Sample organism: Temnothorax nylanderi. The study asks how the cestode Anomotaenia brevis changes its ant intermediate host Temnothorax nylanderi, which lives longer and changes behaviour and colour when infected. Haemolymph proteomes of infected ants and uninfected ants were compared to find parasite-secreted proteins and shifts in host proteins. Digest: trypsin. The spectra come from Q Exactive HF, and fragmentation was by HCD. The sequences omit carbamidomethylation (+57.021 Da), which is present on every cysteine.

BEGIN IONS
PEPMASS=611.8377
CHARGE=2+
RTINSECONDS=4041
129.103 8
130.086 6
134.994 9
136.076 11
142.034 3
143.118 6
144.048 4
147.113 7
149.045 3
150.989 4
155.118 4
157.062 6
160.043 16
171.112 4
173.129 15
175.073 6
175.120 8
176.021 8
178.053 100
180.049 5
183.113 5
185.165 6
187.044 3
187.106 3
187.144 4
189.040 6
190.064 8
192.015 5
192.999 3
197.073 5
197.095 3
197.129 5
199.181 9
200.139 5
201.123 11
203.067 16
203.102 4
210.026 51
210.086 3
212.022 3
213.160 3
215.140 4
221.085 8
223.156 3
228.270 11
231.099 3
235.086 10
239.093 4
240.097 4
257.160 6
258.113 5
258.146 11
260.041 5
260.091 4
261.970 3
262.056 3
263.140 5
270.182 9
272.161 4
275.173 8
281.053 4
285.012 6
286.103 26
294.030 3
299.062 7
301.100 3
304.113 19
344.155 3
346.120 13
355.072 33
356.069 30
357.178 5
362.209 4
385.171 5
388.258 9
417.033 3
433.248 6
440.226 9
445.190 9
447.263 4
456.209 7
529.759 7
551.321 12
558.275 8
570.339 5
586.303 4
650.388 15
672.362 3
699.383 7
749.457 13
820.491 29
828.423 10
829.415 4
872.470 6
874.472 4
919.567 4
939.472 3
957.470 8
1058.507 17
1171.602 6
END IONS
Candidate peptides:
* SDTVAVVYLQK (99%)
Modified residues: none
Elemental formula: C55H91N13O18
Share of listed intensity explained: 28%
Bond coverage: 9 of 10
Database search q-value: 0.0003
Observed mass: 1221.661 Da
Residues whose order the peaks leave open: S1-D2
Assignments:
129.103 → y(1)-H2O+
130.086 → y(1)-NH3+
136.076 → immonium Y
147.113 → y(1)+
175.073 → a(2)+
203.067 → b(2)+
257.160 → y(2)-H2O+
258.146 → y(2)-NH3+
270.182 → internal-VAV
272.161 → internal-TVA
275.173 → y(2)+
286.103 → b(3)-H2O+
304.113 → b(3)+
362.209 → internal-VVY
385.171 → b(4)-H2O+
388.258 → y(3)+
433.248 → internal-AVVY
456.209 → b(5)-H2O+
551.321 → y(4)+
650.388 → y(5)+
672.362 → b(7)+
749.457 → y(6)+
820.491 → y(7)+
919.567 → y(8)+